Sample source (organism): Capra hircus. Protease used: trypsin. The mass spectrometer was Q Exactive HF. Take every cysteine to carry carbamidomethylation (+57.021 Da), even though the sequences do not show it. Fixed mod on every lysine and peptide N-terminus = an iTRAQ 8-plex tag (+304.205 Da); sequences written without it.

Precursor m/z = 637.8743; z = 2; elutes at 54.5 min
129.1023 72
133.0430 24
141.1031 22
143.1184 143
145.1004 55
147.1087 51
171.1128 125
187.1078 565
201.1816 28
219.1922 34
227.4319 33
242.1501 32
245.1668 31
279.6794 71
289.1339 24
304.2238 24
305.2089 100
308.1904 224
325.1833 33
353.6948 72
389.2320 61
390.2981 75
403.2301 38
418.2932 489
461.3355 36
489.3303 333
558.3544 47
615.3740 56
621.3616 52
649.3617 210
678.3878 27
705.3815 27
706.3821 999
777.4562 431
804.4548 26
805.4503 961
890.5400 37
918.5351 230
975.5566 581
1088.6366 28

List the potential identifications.
LACGVIGIAP (0.99)

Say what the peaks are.
706.38: b4
805.45: b5
975.56: b7
187.11: y2
418.29: b1
777.46: a5
489.33: b2
918.54: b6
649.36: b3
143.12: IG-CO internal
171.11: IG internal
305.21: whole tag
390.30: a1
621.36: a3
890.54: a6
461.34: a2
242.15: GIA internal
1088.64: b8
678.39: a4
133.04: immonium C(cam)

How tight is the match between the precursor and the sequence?
Computed m/z 637.8758, giving -2.4 ppm error.

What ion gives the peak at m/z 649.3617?
The signal at m/z 649.3617 is annotated b3: the first 3 residues (LAC), charge 1+.

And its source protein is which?
Superoxide dismutase [Cu-Zn] (SOD1, Q5FB29), residues 143 to 152; the same sequence is also encoded elsewhere (other genes: 4).

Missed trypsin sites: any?
No site was missed.